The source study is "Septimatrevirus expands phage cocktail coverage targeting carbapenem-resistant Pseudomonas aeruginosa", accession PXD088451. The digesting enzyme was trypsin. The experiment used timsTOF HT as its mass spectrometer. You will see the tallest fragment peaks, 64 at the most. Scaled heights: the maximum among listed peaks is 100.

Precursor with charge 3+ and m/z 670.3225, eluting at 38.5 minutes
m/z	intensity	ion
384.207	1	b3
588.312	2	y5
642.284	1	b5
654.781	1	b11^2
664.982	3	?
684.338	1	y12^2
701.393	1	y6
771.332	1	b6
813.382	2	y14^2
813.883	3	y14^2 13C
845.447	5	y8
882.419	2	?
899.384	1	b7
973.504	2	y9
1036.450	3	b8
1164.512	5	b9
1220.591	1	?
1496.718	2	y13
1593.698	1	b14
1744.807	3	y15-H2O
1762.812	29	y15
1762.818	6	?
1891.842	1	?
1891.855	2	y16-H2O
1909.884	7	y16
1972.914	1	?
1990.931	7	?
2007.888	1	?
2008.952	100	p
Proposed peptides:
1. VFHEEEQHQGSIGDQIR	99%
Mods: none
Molecular formula: C85H129N27O30
Monoisotopic mass: 2007.9399 Da
Matched intensity: 88%
Bond coverage: 12 of 16
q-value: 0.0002
Precursor neutral mass: 2007.946 Da